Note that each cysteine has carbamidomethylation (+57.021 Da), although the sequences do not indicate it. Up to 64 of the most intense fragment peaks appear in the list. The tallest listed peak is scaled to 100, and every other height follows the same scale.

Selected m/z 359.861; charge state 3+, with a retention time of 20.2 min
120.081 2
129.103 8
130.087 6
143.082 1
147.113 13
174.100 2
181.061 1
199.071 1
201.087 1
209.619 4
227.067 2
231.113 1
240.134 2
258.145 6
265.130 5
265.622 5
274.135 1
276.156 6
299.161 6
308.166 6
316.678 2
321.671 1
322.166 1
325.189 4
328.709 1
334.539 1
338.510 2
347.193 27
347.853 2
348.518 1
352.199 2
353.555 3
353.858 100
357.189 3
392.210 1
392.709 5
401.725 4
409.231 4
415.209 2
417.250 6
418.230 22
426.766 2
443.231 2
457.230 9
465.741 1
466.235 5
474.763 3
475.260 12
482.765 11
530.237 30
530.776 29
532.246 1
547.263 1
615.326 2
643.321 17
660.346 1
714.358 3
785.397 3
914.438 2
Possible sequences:
  QFRDLAAEK: very high, 99%
Chemical formula: C47H76N14O15
Explained intensity: 76%
Measured neutral mass: 1076.561 Da
Assignments:
parent-H2O+++ 353.858
b4-NH3+ 530.237
y3+ 347.193
y4+ 418.230
b5-NH3+ 643.321
y1+ 147.113
y8++ 475.260
b8-H2O++ 457.230
y1-H2O+ 129.103
y1-NH3+ 130.087
y2+ 276.156
y2-H2O+ 258.145
b4-NH3++ 265.622
b7-H2O++ 392.709
b4-H2O++ 265.130
b8++ 466.235
y7++ 401.725
y4++ 209.619
b6-H2O++ 357.189
b6-NH3+ 714.358
b7-NH3+ 785.397
b8-NH3+ 914.438
b3-NH3+ 415.209
Imm-F 120.081
y3++ 174.100
internal AE 201.087
b4+ 547.263
b4++ 274.135
b5+ 660.346
b5-H2O++ 321.671
internal AA 143.082
b5-NH3++ 322.166

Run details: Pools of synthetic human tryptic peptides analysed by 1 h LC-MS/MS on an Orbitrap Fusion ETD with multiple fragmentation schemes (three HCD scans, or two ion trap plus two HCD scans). Experimental condition: run type: standard. The technique used to fragment the peptides was HCD. Origin: chemical peptide synthesis.